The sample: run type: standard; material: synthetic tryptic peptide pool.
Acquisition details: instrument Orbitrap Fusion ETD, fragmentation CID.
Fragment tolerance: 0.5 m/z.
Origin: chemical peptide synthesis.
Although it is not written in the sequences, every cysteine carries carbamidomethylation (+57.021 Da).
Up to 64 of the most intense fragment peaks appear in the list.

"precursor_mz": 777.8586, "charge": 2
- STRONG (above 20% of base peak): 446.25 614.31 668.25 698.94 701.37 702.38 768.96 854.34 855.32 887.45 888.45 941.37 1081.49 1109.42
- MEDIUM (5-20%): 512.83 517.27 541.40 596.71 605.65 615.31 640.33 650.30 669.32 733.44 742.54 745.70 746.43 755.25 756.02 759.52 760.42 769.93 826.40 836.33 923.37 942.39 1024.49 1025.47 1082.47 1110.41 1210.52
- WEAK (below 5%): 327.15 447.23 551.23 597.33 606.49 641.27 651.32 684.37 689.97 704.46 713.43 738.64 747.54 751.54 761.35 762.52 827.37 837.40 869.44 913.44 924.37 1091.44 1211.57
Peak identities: {"b3-H2O": 327.15, "y4": 446.25, "y4 isotope": 447.23, "y9++": 512.83, "y5": 517.27, "y10++": 541.40, "y6-NH3": 597.33, "y6": 614.31, "y6 isotope": 615.31, "a6": 640.33, "b6-H2O": 650.30, "b6-H2O isotope": 651.32, "b6": 668.25, "b6 isotope": 669.32, "y7-NH3": 684.37, "y12++": 698.94, "y7": 701.37, "y7 isotope": 702.38, "y13++": 742.54, "parent-H2O++": 768.96, "b7-H2O": 836.33, "b7-H2O isotope": 837.40, "b7": 854.34, "b7 isotope": 855.32, "y8-H2O": 869.44, "y8": 887.45, "y8 isotope": 888.45, "a8": 913.44, "b8-H2O": 923.37, "b8-H2O isotope": 924.37, "b8": 941.37, "b8 isotope": 942.39, "y9": 1024.49, "y9 isotope": 1025.47, "y10": 1081.49, "y10 isotope": 1082.47, "b10-H2O": 1091.44, "b10": 1109.42, "b10 isotope": 1110.41, "y11": 1210.52, "y11 isotope": 1211.57}
Rank 1: ASWEGHWSPAPSSR
Confidence: 99%
Modifications: none
Monoisotopic mass: 1553.7011 Da
Mass error: +1.0 ppm
Intensity explained: 85%
Backbone bonds with an ion: 10 of 13
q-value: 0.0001
Order not shown by the fragments: P11-R14